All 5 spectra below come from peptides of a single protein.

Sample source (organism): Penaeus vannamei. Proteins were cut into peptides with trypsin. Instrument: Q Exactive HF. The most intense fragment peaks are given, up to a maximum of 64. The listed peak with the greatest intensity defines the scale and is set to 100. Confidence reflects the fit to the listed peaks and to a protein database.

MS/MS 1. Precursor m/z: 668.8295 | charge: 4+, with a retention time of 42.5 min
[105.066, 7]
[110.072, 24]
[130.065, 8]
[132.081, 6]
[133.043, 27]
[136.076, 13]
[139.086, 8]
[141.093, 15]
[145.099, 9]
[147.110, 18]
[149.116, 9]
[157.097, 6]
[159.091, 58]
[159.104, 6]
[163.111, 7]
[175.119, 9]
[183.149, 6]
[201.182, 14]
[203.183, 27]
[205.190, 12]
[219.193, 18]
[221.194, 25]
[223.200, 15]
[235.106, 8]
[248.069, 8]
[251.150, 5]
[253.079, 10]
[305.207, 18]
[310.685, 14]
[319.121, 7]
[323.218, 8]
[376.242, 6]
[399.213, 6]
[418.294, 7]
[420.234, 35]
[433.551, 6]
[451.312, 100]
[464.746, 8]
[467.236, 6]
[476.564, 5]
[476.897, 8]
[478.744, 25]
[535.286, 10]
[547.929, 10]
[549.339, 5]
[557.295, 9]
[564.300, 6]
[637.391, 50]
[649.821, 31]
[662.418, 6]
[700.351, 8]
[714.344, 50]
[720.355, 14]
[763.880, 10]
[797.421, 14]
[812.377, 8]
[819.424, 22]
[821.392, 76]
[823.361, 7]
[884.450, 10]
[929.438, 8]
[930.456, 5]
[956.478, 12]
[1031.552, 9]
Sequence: [+304.2054]-DHYVHLGGDEVDFSC[+57.0215]WK[+304.2054]
Estimated probability: 0.99
Labelled peaks: 110.072 (imm(H)) | 133.043 (imm(C(cam))) | 136.076 (imm(Y)) | 159.091 (imm(W)) | 235.106 (FS internal) | 248.069 (SC[+57.0215] internal) | 251.150 (HL internal) | 310.685 (y2-NH3++) | 399.213 (y3++) | 420.234 (b1+) | 433.551 (b9+++) | 451.312 (y1+) | 476.564 (b10+++) | 476.897 (b10+++ isotope) | 478.744 (b5++) | 535.286 (b6++) | 547.929 (b12+++) | 557.295 (b2+) | 637.391 (y2+) | 649.821 (b9++) | 714.344 (b10++) | 720.355 (b3+) | 763.880 (b11++) | 797.421 (y3+) | 812.377 (b12-H2O++) | 819.424 (b4+) | 821.392 (b12++) | 884.450 (y4+) | 929.438 (b14-H2O++) | 956.478 (b5+)

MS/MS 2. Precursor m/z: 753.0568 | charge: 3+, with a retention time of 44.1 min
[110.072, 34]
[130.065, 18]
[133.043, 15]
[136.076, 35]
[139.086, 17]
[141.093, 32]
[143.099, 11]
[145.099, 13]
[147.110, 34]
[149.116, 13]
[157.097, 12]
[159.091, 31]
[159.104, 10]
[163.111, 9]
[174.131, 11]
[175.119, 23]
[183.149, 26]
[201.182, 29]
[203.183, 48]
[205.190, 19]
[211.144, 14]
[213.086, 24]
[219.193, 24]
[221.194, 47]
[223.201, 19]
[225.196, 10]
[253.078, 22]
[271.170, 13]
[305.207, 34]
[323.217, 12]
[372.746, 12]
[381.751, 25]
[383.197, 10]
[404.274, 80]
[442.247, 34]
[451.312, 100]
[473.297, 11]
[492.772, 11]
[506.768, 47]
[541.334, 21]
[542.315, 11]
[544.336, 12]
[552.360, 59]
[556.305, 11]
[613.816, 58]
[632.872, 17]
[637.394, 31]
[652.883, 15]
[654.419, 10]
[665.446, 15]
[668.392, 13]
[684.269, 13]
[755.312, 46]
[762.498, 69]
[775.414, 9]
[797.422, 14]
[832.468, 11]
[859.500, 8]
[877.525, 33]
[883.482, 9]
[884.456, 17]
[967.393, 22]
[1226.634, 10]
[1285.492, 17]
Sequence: [+304.2054]-VHLGGDEVDFSC[+57.0215]WK[+304.2054]
Estimated probability: 0.99
Labelled peaks: 110.072 (imm(H)) | 133.043 (imm(C(cam))) | 159.091 (imm(W)) | 271.170 (b2++) | 404.274 (b1+) | 442.247 (b6++) | 451.312 (y1+) | 506.768 (b7++) | 541.334 (b2+) | 556.305 (b8++) | 613.816 (b9++) | 637.394 (y2+) | 654.419 (b3+) | 797.422 (y3+) | 883.482 (b6+) | 884.456 (y4+) | 1226.634 (b9+)

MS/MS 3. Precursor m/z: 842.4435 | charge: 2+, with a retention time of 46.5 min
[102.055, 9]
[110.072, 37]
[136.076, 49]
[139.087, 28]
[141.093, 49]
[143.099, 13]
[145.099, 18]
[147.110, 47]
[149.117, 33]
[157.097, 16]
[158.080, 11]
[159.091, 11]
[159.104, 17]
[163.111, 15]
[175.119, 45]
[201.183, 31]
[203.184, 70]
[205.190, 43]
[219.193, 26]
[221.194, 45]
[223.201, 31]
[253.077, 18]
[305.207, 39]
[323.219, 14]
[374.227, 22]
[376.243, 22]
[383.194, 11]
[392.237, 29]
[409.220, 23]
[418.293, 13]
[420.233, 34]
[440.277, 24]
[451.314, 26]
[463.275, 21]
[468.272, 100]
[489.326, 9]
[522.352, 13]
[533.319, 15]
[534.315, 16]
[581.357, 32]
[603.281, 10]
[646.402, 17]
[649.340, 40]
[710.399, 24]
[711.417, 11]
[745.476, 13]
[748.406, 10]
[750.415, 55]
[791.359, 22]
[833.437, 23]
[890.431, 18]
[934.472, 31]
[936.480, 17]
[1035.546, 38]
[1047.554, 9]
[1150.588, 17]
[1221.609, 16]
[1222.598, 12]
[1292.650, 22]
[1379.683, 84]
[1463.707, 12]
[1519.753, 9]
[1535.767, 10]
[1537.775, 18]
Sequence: [+304.2054]-SAADVADIVEYAR
Estimated probability: 0.99
Labelled peaks: 102.055 (imm(E)) | 136.076 (imm(Y)) | 175.119 (y1+) | 409.220 (y3+) | 463.275 (b2+) | 534.315 (b3+) | 649.340 (b4+) | 748.406 (b5+) | 750.415 (y6+) | 833.437 (precursor-H2O++) | 934.472 (b7+) | 936.480 (y8+) | 1035.546 (y9+) | 1047.554 (b8+) | 1150.588 (y10+) | 1221.609 (y11+) | 1292.650 (y12+)

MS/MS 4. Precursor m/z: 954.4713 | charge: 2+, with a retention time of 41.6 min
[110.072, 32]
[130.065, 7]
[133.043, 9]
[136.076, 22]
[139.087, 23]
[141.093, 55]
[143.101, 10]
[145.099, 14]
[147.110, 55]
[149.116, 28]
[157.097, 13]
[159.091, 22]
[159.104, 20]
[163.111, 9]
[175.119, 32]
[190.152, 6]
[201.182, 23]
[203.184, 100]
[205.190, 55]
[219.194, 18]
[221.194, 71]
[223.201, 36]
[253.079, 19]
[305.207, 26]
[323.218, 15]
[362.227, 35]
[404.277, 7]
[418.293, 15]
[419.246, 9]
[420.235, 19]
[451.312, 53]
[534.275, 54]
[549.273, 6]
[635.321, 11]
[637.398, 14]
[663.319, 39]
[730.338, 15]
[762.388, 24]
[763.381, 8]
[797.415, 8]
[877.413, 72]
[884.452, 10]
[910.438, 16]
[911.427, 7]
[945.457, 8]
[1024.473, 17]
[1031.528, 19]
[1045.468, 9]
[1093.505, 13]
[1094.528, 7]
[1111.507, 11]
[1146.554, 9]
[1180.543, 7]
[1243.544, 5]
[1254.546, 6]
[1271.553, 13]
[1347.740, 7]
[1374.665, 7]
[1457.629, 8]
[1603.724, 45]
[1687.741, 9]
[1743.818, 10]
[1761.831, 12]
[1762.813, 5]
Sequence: [+304.2054]-GGDEVDFSC[+57.0215]WK[+304.2054]
Estimated probability: 0.99
Labelled peaks: 133.043 (imm(C(cam))) | 159.091 (imm(W)) | 362.227 (b1+) | 419.246 (b2+) | 451.312 (y1+) | 534.275 (b3+) | 635.321 (a4+) | 637.398 (y2+) | 663.319 (b4+) | 762.388 (b5+) | 797.415 (y3+) | 877.413 (b6+) | 884.452 (y4+) | 945.457 (precursor-H2O++) | 1024.473 (b7+) | 1031.528 (y5+) | 1093.505 (b8-H2O+) | 1111.507 (b8+) | 1146.554 (y6+) | 1243.544 (a9+) | 1271.553 (b9+) | 1374.665 (y8+) | 1457.629 (b10+)

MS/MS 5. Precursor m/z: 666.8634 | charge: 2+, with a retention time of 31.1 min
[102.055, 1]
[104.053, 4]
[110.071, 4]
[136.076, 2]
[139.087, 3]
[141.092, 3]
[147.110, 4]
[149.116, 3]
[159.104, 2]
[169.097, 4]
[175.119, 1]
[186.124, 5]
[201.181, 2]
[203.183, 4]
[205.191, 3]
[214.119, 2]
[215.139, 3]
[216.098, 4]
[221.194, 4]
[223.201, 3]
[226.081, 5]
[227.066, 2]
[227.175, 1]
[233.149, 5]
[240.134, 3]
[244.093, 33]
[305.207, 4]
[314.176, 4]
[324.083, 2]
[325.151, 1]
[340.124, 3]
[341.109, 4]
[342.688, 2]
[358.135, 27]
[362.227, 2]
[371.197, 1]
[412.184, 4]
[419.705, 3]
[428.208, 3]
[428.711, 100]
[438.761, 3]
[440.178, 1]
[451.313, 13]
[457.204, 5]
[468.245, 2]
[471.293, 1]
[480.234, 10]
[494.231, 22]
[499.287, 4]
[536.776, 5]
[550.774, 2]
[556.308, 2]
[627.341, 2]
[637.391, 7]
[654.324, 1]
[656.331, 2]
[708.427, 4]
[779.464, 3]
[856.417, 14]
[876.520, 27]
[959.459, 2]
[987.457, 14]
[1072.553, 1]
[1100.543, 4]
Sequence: NENVPAAWK[+304.2054]
Estimated probability: 0.99
Labelled peaks: 102.055 (imm(E)) | 216.098 (a2+) | 226.081 (b2-H2O+) | 227.066 (b2-NH3+) | 240.134 (PAA internal) | 244.093 (b2+) | 305.207 (cleaved tag) | 340.124 (b3-H2O+) | 341.109 (b3-NH3+) | 358.135 (b3+) | 438.761 (y5++) | 440.178 (b4-NH3+) | 451.313 (y1+) | 457.204 (b4+) | 637.391 (y2+) | 708.427 (y3+) | 779.464 (y4+) | 876.520 (y5+)

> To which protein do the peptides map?
beta-N-acetylhexosaminidase (C7M84_017251, A0A423SKW6).

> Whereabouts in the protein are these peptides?
SAADVADIVEYAR (232-244), DHYVHLGGDEVDFSCWK (311-327), VHLGGDEVDFSCWK (314-327), GGDEVDFSCWK (317-327), NENVPAAWK (393-401).

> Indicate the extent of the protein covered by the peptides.
Coverage 8% (39/472 residues).